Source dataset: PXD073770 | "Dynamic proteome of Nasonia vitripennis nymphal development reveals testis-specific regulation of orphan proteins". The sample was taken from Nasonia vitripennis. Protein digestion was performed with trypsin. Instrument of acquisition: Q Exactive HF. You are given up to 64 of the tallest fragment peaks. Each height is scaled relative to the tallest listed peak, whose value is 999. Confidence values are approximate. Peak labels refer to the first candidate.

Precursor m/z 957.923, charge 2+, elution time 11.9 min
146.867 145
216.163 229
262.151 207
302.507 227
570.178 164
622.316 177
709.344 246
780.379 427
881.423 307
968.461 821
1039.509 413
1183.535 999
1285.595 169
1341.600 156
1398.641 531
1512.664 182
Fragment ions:
1183.535 → y13
968.461 → y10
1398.641 → y16
780.379 → y8
1039.509 → y11
881.423 → y9
709.344 → y7
262.151 → y2
1512.664 → y17
622.316 → y6
1341.600 → y15
Proposed sequence: SNSNNGGTGSASTASSSSVSR 99%
Molecular formula: C70H119N27O36 | Share of listed intensity explained: 83% | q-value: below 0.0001 | Protein's organism: Nasonia vitripennis | Residues the ladder does not order: S1-N4, G7-T8, G9-S10, S16-V19, S20-R21